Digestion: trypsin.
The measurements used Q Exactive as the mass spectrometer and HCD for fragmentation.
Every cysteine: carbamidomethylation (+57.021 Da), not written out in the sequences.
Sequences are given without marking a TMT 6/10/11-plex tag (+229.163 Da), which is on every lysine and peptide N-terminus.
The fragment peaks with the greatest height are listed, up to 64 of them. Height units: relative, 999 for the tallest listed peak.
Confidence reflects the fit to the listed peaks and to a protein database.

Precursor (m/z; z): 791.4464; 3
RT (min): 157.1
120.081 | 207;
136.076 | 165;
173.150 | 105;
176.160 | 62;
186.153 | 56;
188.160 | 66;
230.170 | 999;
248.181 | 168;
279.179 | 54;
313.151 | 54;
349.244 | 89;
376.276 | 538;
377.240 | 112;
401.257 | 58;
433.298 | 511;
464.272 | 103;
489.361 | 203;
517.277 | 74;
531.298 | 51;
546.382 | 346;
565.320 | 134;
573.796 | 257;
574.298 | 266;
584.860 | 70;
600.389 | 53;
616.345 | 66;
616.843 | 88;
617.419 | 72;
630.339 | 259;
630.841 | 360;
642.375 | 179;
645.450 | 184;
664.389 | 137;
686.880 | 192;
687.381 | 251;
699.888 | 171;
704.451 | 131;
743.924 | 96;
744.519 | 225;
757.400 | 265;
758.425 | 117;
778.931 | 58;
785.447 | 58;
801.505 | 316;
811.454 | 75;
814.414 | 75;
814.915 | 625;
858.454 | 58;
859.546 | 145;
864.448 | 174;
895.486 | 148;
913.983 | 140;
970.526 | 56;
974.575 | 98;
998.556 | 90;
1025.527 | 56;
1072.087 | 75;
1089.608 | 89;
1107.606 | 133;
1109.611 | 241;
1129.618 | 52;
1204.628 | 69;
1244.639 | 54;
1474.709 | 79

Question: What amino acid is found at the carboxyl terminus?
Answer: Lysine, K.

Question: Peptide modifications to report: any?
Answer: The answer is no.

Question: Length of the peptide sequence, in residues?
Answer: A total of 15 residues.

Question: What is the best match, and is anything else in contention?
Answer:
1) FSTVFKDDDDVVIGK: 99%

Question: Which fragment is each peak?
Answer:
imm. F 120.08
intact tag 230.17
a1 349.24
y1 376.28
b1 377.24
y2 433.30
b2 464.27
y3 546.38
b3 565.32
b6^2 584.86
b7^2 642.38
y4 645.45
b4 664.39
b8^2 699.89
y5 744.52
b9^2 757.40
p-H2O^3 785.45
b5 811.45
b10^2 814.92
y6 859.55
b11^2 864.45
b12^2 913.98
b13^2 970.53
y7 974.58
y14^2 998.56
y8 1089.61
y9 1204.63

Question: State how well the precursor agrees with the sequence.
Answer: theoretical_mz=791.4487; error=-2.9 ppm.

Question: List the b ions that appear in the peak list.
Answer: b1, b2, b3, b4, b5, b6, b7, b8, b9, b10, b11, b12 and b13.

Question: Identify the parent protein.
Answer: Actin-related protein 2/3 complex subunit 2 (ARPC2, O15144), residues 165 to 179.

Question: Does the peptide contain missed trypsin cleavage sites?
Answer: Uncut after K6; total 1.